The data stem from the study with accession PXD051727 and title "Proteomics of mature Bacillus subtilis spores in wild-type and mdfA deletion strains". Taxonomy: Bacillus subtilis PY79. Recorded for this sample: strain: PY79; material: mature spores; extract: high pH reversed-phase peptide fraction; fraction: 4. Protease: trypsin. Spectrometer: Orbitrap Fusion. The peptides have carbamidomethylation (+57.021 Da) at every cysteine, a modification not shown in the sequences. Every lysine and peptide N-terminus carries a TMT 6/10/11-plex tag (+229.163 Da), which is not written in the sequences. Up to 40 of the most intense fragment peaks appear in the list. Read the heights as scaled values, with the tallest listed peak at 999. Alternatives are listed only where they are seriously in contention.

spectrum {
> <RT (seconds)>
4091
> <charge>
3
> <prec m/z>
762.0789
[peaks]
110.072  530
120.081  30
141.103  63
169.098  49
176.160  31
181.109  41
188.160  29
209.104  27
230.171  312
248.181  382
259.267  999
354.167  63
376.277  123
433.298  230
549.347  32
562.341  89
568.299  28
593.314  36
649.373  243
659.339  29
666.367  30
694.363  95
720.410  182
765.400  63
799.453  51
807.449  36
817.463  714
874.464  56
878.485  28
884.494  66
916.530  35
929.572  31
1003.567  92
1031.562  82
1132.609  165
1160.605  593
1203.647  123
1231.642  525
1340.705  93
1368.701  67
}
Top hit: Q(-nh3)ELLTSFEAHVPASEGK
P(correct): 0.65
Observed mass: 2283.215 Da
Matched peaks:
  376.28 y1
  433.30 y2
  562.34 y3
  649.37 y4
  720.41 y5
  817.46 y6
  916.53 y7
  884.49 b6
  1031.56 b7
  1160.61 b8
  1231.64 b9
  1368.70 b10
  799.45 y6-18
  1003.57 a7
  1132.61 a8
  1203.65 a9
  1340.71 a10
  141.10 int. PA-28
  169.10 int. PA
  181.11 int. AH-28
  209.10 int. AH
  110.07 imm H
  120.08 imm F
  230.17 whole tag